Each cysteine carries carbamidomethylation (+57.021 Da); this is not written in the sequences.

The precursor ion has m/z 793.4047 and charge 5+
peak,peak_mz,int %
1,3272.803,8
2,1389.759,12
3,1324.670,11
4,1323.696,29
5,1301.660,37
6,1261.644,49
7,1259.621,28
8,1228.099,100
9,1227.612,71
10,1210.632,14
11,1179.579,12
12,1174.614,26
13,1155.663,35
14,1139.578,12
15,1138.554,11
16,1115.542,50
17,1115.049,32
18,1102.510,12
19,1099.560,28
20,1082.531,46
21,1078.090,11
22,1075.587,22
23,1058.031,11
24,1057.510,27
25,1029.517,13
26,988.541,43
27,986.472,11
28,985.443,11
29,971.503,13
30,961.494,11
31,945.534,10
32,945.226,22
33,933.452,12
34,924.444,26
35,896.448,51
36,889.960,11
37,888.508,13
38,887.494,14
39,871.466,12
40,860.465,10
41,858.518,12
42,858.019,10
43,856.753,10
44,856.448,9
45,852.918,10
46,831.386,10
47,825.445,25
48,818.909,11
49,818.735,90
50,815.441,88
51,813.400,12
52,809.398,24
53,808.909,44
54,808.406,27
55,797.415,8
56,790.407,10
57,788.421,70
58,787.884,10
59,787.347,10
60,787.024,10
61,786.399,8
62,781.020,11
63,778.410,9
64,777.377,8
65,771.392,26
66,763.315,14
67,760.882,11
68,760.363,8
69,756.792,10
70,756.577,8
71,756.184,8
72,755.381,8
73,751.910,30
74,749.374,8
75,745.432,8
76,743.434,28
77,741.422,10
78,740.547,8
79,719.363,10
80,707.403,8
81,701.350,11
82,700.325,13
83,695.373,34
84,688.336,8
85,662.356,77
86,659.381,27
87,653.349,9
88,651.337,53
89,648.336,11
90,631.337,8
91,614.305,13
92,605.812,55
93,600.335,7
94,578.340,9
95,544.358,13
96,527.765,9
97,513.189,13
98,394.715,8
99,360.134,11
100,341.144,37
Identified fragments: {"544.36": "y4", "659.38": "y5", "788.42": "y6", "394.72": "y6^2", "887.49": "y7", "988.54": "y8", "1174.61": "y9", "1261.64": "y10", "631.34": "y10^2", "1389.76": "y11", "695.37": "y11^2", "751.91": "y12^2", "825.45": "y13^2", "889.96": "y14^2", "971.50": "y15^2", "1115.05": "y18^2", "786.40": "y19^3", "1227.61": "y20^2", "818.74": "y20^3", "856.45": "y21^3", "1057.51": "y26^3", "1259.62": "y32^3", "756.18": "y32^5", "1082.53": "b11", "771.39": "y6-NH3", "341.14": "int PQD", "513.19": "int PQDGD", "1115.54": "y18^2+i"}
Sequence: SVPGPLKNSSDWKIPQDGDYEFLKSWTVEDLQKR
Estimated probability: 0.99
Modified residues: none; Mass error: +0.5 ppm; Explained intensity: 39%; Cleavages seen: 19 of 33; Organism: Homo sapiens; Residues the ladder does not order: S1-V2, P3-N8, S9-D11, W12-K13, D17-D19, L31-R34

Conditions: Sample organism: Homo sapiens. Recorded for this sample: clinical group: rheumatoid arthritis; material: CD14+ monocytes; method: LC-MS/MS Q Exactive. For digestion, trypsin was used. Peptide fragmentation: HCD.